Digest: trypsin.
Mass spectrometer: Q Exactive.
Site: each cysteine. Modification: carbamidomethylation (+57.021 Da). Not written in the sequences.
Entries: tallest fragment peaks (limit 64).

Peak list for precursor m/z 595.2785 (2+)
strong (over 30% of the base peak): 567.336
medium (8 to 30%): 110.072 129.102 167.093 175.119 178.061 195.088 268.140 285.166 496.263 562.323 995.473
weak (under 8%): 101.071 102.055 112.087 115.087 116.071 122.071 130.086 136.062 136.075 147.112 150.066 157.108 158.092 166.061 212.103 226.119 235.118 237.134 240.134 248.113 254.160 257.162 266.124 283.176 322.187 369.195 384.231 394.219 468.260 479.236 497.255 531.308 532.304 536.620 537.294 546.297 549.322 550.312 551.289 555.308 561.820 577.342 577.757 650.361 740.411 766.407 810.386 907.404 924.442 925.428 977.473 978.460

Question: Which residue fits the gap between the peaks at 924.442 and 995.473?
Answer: Subtraction gives 71.031, which matches the residue mass of alanine (A) (71.037).

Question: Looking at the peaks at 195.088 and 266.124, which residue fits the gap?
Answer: That is a gap of 71.036, so it matches alanine (A) (residue mass 71.037).

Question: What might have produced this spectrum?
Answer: {"GHANCVNYVR": "99%"}

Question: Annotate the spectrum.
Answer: immonium H at 110.072; immonium R-17 at 112.087; immonium Y at 136.075; y1-18 at 157.108; y1-17 at 158.092; a2 at 167.093; y1 at 175.119; b2 at 195.088; b3-18 at 248.113; y2-17 at 257.162; b3 at 266.124; y4 at 551.289; y5 at 650.361; y6 at 810.386; y7-17 at 907.404; y7 at 924.442; y8-17 at 978.460; y8 at 995.473

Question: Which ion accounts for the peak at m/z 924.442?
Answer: m/z 924.442 represents y7, namely the last 7 residues (NCVNYVR), charge 1+.